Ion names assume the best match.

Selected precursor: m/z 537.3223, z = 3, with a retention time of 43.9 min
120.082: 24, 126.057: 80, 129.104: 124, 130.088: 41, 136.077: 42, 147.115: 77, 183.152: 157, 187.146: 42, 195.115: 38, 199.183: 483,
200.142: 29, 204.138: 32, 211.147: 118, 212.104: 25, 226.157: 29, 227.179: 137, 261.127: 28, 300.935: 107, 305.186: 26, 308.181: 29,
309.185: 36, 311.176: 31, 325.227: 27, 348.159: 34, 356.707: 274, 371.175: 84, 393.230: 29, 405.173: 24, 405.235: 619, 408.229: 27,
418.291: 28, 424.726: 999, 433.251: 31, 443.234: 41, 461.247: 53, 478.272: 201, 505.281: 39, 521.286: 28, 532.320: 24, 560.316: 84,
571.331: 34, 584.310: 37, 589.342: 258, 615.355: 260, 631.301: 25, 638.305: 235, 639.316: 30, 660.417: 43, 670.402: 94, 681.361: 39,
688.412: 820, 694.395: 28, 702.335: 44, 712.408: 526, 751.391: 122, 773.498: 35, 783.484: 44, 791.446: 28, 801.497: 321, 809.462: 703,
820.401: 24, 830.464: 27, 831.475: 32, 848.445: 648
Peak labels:
147.12  y(1) +K
204.14  y(2) +G
305.19  y(3) +T
615.36  y(6) +PNV
308.18  y(6)^2
712.41  y(7) +P
356.71  y(7)^2
809.46  y(8) +P
405.24  y(8)^2
226.16  b(2) +KP
195.12  b(3)^2 +Y
589.34  b(5) +SI
688.41  b(6) +V
801.50  b(7) +I
129.10  y(1)-H2O
130.09  y(1)-NH3
694.40  y(7)-H2O
791.45  y(8)-H2O
571.33  b(5)-H2O
670.40  b(6)-H2O
783.48  b(7)-H2O
660.42  a(6)
773.50  a(7)
183.15  int. IP-CO
211.15  int. IP
212.10  int. PN
261.13  int. PY
311.18  int. PNV
348.16  int. PYS
408.23  int. PPNV
461.25  int. PYSI
505.28  int. PPPNV
560.32  int. PYSIV
136.08  imm Y
Interpretation: KPYSIVIPPPNVTGK
Certainty: confident
Monoisotopic mass: 1608.9239 Da
Share of listed intensity explained: 58%
Bonds covered: 10 of 14
Taxon: Carnobacterium divergens
Measured neutral mass: 1608.945 Da
Looks chimeric with: IIPLC(cam)PYAK (2+, m/z 537.81): b(2) 227.18, y(4) 478.27, y(5) 638.31, y(6) 751.39, y(7) 848.45

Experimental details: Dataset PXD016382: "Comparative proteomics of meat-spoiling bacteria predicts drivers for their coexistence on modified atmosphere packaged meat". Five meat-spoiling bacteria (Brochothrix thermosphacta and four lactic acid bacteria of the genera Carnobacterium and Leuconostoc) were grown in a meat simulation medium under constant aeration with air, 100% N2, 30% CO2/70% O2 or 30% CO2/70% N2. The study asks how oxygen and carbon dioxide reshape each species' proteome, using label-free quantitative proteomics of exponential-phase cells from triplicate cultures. Proteins were digested with trypsin. The mass spectrometer used was Q Exactive HF-X, with HCD as the fragmentation method.